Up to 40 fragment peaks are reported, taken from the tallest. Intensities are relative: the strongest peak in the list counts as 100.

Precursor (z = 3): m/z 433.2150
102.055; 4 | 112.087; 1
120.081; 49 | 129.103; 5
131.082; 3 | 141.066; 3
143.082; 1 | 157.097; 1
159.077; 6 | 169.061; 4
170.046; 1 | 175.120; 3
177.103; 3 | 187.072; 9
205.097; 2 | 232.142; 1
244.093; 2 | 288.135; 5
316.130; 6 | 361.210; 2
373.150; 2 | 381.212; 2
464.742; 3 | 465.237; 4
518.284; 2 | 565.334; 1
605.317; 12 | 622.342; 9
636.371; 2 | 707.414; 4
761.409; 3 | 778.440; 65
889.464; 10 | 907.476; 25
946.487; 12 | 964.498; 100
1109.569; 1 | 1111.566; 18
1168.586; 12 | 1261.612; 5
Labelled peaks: y1 +R (175.120) | y2 +G (232.142) | y5 +SFR (622.342) | y6²⁺ +V (361.210) | y7 +G (778.440) | y8 +E (907.476) | y9 +G (964.498) | y10 +F (1111.566) | y11 +G (1168.586) | b2 +EG (187.072) | y4-NH3 (518.284) | y5-NH3 (605.317) | y7-NH3 (761.409) | y8-H2O (889.464) | y9-H2O (946.487) | b2-H2O (169.061) | b3-H2O (316.130) | b4-H2O (373.150) | a1 (102.055) | a2 (159.077) | internal GV-CO (129.103) | internal GV (157.097) | internal GF-CO (177.103) | internal GF (205.097) | internal GEG (244.093) | immonium R-NH3 (112.087) | immonium F (120.081)
Leading candidate: EGFGEGVSFRGR [99%]
Formula: C56H84N18O18
Mass error: +1.6 ppm
Explained intensity: 91%
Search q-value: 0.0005
Protein: Fer-1-like protein 6 (FER1L6, Q2WGJ9)
Taxon: Homo sapiens

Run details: The sample was obtained from Homo sapiens. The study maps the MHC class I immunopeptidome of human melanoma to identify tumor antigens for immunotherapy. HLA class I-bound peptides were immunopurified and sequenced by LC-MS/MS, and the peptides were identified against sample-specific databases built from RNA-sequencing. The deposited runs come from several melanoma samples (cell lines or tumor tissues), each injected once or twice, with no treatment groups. Peptides analyzed as is, no protease digest. Measurements were performed with orbitrap as the instrument.